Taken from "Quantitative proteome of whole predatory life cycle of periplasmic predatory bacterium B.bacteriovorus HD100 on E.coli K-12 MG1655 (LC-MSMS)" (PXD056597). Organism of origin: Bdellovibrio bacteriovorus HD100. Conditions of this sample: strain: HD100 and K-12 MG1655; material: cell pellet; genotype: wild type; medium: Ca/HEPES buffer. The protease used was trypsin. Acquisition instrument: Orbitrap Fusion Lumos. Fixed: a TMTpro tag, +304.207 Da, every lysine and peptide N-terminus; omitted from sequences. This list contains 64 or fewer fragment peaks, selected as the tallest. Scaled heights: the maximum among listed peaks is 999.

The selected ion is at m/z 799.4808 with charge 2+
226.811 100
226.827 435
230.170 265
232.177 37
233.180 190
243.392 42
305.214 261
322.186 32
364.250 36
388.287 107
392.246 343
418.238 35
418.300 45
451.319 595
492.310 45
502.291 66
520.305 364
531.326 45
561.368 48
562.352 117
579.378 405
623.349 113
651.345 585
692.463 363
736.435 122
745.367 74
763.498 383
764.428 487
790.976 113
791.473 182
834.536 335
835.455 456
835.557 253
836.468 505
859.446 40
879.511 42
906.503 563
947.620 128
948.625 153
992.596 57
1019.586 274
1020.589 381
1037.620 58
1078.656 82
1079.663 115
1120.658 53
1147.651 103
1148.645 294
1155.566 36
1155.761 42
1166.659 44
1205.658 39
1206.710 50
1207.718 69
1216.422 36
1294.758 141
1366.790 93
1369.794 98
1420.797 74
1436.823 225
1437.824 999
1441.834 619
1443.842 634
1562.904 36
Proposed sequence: SQMLAALQK - 99%
Modified residues: only the fixed ones
Elemental formula: C58[13C]14H126N14[15N]4O19S
Theoretical neutral mass: 1596.9518 Da
Mass error: -3.0 ppm
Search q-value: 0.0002
Source protein: Peptidase, M16 family (Bd1078, Q6MNZ4)
Residues: 168-176
Protein's organism: Bdellovibrio bacteriovorus
Precursor neutral mass: 1596.947 Da
Stretches of unproven order: none
Peaks accounted for: 305.214 = tag ion; 364.250 = a1+; 392.246 = b1+; 451.319 = y1+; 492.310 = a2+; 502.291 = b2-H2O+; 520.305 = b2+; 531.326 = y7-NH3++; 561.368 = y2-H2O+; 562.352 = y2-NH3+; 579.378 = y2+; 623.349 = a3+; 651.345 = b3+; 692.463 = y3+; 736.435 = a4+; 763.498 = y4+; 764.428 = b4+; 790.976 = parent-NH3++; 791.473 = parent-NH3++ M+1; 834.536 = y5+; 906.503 = b6+; 947.620 = y6+; 948.625 = y6+ M+1; 1019.586 = b7+; 1078.656 = y7+; 1147.651 = b8+; 1206.710 = y8+; 1207.718 = y8+ M+1